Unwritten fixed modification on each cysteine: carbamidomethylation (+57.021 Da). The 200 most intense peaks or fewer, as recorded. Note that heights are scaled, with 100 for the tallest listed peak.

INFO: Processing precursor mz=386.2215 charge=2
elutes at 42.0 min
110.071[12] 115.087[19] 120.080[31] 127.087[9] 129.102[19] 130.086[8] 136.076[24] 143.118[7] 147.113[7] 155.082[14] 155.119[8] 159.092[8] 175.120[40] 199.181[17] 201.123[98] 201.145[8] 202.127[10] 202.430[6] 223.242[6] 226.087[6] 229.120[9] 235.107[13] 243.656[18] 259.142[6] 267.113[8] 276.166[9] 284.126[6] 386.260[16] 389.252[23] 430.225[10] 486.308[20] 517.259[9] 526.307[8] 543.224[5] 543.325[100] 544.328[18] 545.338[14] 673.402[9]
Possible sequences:
1) DLGPITR | 0.98
Elemental formula: C33H58N10O11
Theoretical neutral mass: 770.4287 Da
Error: -0.3 ppm
Explained intensity: 58%
Backbone bonds with an ion: 5 of 6
Measured neutral mass: 770.428 Da
Peak labels:
m/z 127.087: internal GP-CO
m/z 155.082: internal GP
m/z 175.120: y1+
m/z 201.123: a2+
m/z 202.127: a2+ isotope
m/z 229.120: b2+
m/z 243.656: y4++
m/z 259.142: y2-NH3+
m/z 276.166: y2+
m/z 389.252: y3+
m/z 486.308: y4+
m/z 526.307: y5-NH3+
m/z 543.325: y5+
m/z 544.328: y5+ isotope

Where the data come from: Sample organism: Homo sapiens. Recorded for this sample: material: urine; method: Orbitrap Exploris 480, FAIMS 3 compensation voltages, 180 min gradient. The sample was digested using trypsin. Fragmentation | HCD.